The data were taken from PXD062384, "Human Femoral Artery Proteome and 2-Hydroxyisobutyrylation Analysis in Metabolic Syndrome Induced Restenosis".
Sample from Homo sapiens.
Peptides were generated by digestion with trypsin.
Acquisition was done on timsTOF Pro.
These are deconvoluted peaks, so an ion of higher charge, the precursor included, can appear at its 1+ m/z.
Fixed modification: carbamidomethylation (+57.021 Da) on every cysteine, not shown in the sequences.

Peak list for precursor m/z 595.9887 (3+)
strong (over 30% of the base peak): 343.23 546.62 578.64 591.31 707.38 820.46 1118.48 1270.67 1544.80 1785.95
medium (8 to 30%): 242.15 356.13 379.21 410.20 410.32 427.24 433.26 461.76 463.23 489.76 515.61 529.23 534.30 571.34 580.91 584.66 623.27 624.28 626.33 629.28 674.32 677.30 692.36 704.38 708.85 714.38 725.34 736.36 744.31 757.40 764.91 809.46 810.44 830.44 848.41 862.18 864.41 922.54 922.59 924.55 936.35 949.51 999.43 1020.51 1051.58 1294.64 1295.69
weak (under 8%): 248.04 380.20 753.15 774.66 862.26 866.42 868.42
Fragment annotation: {"343.23": "y3", "571.34": "y5", "809.46": "y7", "922.54": "y8", "461.76": "y8^2", "1051.58": "y9", "1294.64": "y11", "704.38": "y12^2", "1544.80": "y13", "242.15": "b2", "379.21": "b3", "864.41": "b7", "1785.95": "prec"}
Plausible peptides: {"LQHLENELTHDIIT[Dehydrated]K": "tentative, 55%", "LQHLENELTHD[Dehydrated]IITK": "speculative, 30%"}
Observed mass: 1784.944 Da